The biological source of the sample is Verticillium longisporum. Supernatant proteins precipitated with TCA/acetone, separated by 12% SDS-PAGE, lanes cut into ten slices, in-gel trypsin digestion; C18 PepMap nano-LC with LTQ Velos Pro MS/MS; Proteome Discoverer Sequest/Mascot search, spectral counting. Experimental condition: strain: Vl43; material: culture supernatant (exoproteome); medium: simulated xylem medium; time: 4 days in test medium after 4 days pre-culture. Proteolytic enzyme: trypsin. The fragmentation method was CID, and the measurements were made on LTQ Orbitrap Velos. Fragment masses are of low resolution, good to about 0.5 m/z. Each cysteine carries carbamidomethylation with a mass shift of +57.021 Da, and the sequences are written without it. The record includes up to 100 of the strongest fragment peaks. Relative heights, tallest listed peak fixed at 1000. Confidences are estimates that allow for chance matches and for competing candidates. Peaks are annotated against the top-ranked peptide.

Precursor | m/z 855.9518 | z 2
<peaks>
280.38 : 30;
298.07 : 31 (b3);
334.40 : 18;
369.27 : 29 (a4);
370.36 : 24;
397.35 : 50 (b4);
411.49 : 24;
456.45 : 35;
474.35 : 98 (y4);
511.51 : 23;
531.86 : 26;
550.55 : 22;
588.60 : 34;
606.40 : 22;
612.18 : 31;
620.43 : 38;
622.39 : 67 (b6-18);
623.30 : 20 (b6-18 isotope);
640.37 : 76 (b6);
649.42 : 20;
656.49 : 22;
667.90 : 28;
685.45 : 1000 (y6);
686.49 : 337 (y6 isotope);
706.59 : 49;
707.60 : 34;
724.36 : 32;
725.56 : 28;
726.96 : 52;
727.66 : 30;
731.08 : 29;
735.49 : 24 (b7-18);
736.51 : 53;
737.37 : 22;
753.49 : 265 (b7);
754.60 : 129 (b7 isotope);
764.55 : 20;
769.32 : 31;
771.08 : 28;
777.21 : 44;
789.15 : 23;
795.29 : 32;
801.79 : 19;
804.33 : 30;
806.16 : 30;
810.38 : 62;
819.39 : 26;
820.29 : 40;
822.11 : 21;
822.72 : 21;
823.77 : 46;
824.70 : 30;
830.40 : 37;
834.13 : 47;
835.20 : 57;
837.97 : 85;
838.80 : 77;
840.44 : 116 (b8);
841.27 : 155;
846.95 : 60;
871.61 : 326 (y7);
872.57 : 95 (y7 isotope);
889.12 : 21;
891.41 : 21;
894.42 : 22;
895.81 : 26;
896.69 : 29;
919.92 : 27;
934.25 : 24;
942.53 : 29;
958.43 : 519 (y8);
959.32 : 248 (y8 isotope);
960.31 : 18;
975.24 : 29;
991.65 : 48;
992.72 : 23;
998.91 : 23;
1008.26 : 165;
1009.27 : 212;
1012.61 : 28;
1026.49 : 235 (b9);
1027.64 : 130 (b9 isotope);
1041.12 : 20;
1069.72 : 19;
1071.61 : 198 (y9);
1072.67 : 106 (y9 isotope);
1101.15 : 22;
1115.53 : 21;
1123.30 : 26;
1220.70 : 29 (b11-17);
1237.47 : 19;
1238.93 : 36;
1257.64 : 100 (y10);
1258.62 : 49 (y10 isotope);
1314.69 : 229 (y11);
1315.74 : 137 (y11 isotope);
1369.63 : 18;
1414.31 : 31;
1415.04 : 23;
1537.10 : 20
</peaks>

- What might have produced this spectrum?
  SPLVGWLSWPNEGLR
P(correct): 0.99

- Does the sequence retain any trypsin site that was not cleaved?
  Missed cleavages: none.

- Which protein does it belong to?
  NLP effector protein 10 like (HYQ45_007138, A0A8I3AS55), residues 202 to 216; number of other genes with the same peptide: 5.

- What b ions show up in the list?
  b3, b4, b6, b7, b8 and b9.

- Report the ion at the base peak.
  Assignment for m/z 685.45: y6, i.e. the last 6 residues (PNEGLR), charge 1+.